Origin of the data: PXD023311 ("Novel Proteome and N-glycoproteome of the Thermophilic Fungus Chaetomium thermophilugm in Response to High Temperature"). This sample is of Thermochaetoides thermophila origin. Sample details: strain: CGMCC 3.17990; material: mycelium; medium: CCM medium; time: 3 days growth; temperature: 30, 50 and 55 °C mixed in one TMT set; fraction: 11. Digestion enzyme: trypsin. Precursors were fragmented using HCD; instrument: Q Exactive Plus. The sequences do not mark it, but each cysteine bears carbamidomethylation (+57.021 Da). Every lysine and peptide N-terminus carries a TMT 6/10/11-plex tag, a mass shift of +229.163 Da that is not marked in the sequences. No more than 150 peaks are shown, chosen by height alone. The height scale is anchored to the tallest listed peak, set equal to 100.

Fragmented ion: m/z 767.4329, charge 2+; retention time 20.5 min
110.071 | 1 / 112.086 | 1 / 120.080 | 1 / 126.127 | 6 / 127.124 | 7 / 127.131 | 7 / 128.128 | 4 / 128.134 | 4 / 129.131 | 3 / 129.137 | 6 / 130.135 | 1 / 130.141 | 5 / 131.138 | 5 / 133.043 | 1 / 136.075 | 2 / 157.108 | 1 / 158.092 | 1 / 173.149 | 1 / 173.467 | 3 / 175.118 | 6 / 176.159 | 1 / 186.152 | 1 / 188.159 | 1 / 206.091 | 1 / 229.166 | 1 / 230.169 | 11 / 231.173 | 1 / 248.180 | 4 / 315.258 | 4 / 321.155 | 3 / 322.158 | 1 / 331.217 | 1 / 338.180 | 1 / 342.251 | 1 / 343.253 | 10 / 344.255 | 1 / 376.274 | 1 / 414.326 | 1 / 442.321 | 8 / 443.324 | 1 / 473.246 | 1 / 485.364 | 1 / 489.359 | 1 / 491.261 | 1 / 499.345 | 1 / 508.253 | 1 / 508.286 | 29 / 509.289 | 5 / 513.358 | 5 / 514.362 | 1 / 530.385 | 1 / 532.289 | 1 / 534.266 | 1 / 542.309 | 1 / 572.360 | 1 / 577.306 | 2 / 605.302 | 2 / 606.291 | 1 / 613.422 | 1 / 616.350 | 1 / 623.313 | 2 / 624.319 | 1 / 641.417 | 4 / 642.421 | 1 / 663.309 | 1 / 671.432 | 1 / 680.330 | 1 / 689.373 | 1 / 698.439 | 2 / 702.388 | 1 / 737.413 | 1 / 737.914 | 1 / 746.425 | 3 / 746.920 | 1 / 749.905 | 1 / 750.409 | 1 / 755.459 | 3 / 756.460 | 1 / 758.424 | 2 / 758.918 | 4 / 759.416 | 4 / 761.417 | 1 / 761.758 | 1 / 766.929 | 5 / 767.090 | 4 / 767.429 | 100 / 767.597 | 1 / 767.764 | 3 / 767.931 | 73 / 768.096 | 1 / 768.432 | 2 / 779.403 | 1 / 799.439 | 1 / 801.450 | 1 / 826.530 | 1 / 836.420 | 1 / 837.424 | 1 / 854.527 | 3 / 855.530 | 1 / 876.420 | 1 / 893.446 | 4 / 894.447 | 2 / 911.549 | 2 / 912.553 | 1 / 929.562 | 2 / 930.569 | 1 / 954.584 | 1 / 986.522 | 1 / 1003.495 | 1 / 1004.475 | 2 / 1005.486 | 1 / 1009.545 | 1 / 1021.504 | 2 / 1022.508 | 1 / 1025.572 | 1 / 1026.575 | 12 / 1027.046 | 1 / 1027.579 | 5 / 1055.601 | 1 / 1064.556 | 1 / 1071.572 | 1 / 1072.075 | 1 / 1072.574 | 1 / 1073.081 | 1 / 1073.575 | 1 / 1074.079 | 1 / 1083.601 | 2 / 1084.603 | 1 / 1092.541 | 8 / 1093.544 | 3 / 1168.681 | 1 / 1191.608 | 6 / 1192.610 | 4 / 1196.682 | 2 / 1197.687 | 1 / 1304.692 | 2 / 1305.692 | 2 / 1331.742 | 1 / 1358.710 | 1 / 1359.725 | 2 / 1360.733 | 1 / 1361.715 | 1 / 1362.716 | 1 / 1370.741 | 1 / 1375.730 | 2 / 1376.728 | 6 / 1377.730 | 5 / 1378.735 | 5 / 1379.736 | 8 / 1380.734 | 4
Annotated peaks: 175.118: y1, 338.180: y2, 508.286: y4, 623.313: y5, 680.330: y6, 779.403: y7, 836.420: y8, 893.446: y9, 1021.504: y10, 1092.541: y11, 1191.608: y12, 343.253: b1, 442.321: b2, 513.358: b3, 641.417: b4, 698.439: b5, 755.459: b6, 854.527: b7, 911.549: b8, 1026.575: b9, 1083.601: b10, 1196.682: b11, 157.108: y1-H2O, 158.092: y1-NH3, 321.155: y2-NH3, 491.261: y4-NH3, 606.291: y5-NH3, 663.309: y6-NH3, 876.420: y9-NH3, 1004.475: y10-NH3, 1009.545: b9-NH3, 315.258: a1, 414.326: a2, 485.364: a3, 613.422: a4, 826.530: a7, 1055.601: a10, 1168.681: a11, 758.424: precursor-H2O^2, 758.918: precursor-NH3^2, 767.429: precursor^2, 112.086: immonium R-NH3, 136.075: immonium Y, 230.169: intact tag, 126.127: reporter, 127.124: reporter, 127.131: reporter, 128.128: reporter, 128.134: reporter, 129.131: reporter, 129.137: reporter, 130.135: reporter, 130.141: reporter, 131.138: reporter, 231.173: intact tag isotope, 322.158: y2-NH3 isotope, 344.255: b1 isotope, 443.324: b2 isotope, 509.289: y4 isotope, 514.362: b3 isotope, 624.319: y5 isotope, 642.421: b4 isotope, 756.460: b6 isotope, 759.416: precursor-NH3^2 isotope, 767.931: precursor^2 isotope, 768.432: precursor^2 2nd isotope, 837.424: y8 isotope, 855.530: b7 isotope, 894.447: y9 isotope, 912.553: b8 isotope, 1005.486: y10-NH3 isotope, 1022.508: y10 isotope, 1027.579: b9 isotope, 1084.603: b10 isotope, 1093.544: y11 isotope, 1192.610: y12 isotope, 1197.687: b11 isotope
Call: LVAQGGVGN[+0.9840]GLYR - 99%
PTMs: deamidation on N9 | Elemental formula: C65[13C]4H113N18[15N]O20 | Precursor mass error: -0.1 ppm | Intensity explained: 81% | Cleavages seen: 12 of 12 | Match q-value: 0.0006 | From protein: Carrier protein (Ymc1)-like protein (CTHT_0016270, G0S278) | Location: 160-172 | Precursor neutral mass: 1532.851 Da | Order not shown by the fragments: none